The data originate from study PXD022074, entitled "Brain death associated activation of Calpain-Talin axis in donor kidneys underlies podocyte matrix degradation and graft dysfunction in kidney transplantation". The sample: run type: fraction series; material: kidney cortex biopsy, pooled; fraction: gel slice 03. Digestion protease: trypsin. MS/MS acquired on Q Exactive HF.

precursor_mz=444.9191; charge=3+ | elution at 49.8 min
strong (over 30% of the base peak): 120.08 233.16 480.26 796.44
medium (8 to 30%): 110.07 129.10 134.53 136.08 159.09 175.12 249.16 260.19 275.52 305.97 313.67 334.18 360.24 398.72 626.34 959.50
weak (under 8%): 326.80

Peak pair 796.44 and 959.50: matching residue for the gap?
The observed gap, 163.06, agrees with the residue mass of tyrosine (Y), 163.06.

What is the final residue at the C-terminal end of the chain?
Residue: arginine (R).

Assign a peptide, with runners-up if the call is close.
{"FLLYGLHEGKR": "confident"}

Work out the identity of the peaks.
| m/z | ion |
|---|---|
| 110.07 | immonium H |
| 120.08 | immonium F |
| 136.08 | immonium Y |
| 175.12 | y1+ |
| 233.16 | a2+ |
| 313.67 | y5++ |
| 334.18 | int LYG |
| 360.24 | y3+ |
| 398.72 | y7++ |
| 480.26 | y8++ |
| 626.34 | y5+ |
| 796.44 | y7+ |
| 959.50 | y8+ |